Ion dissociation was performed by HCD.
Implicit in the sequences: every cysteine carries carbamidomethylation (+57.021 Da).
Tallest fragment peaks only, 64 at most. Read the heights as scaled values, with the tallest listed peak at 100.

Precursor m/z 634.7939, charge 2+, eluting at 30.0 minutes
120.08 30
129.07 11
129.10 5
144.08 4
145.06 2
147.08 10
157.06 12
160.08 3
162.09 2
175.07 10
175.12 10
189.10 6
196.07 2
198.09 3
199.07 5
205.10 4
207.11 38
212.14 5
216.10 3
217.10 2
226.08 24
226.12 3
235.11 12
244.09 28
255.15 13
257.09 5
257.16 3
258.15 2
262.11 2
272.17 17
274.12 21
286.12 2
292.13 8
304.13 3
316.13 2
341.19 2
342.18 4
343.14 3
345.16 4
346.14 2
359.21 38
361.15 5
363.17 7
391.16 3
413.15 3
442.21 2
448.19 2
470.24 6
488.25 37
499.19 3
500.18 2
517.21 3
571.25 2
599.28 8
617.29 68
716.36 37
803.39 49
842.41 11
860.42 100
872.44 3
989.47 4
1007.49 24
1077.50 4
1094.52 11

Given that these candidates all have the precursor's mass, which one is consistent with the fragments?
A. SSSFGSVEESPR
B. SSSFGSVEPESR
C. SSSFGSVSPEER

The peptide is SSSFGSVEESPR (A).

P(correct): 99%
Labelled peaks: y8 at 860.42 | y5 at 617.29 | y7 at 803.39 | y3 at 359.21 | internal SF-CO at 207.11 | y4 at 488.25 | y6 at 716.36 | imm(F) at 120.08 | b3-H2O at 244.09 | y9 at 1007.49 | internal SFG-H2O at 274.12 | y2 at 272.17 | y2-NH3 at 255.15 | b2-H2O at 157.06 | internal SF at 235.11 | y10 at 1094.52 | y8-H2O at 842.41 | a2 at 147.08 | y1 at 175.12 | b2 at 175.07 | internal SFG at 292.13 | y5-H2O at 599.28 | y4-H2O at 470.24 | y3-NH3 at 342.18 | y9-H2O at 989.47 | internal FG at 205.10 | b4-H2O at 391.16 | internal SF-H2O at 217.10 | b3 at 262.11 | b5-H2O at 448.19 | internal GS at 145.06